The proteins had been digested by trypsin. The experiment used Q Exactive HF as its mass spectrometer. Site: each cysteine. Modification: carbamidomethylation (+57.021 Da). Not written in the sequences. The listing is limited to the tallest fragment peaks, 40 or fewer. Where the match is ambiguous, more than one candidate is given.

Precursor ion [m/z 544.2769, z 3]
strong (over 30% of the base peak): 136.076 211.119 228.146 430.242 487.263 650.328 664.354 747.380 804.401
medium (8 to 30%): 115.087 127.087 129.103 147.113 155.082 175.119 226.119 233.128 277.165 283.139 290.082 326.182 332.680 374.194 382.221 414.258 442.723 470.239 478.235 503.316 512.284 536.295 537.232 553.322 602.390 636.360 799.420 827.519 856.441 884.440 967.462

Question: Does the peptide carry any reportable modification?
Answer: Modifications to report: none.

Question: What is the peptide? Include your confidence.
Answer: ARPGPGQYGPYGPSAR, confident, 99%

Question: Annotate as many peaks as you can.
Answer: 127.09 = internal PG-CO; 136.08 = Imm-Y; 155.08 = internal PG; 175.12 = y1; 211.12 = b2-NH3; 228.15 = b2; 283.14 = internal PGQ; 332.68 = b7++; 374.19 = y7++; 382.22 = b4; 430.24 = y4; 442.72 = b9++; 470.24 = y5-NH3; 487.26 = y5; 536.30 = b6; 636.36 = a7; 650.33 = y6; 664.35 = b7; 747.38 = y7; 804.40 = y8; 856.44 = a9; 884.44 = b9; 967.46 = y9

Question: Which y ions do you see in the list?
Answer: y1, y4, y5, y6, y7, y8 and y9.

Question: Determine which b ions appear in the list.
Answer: b2, b4, b6, b7 and b9.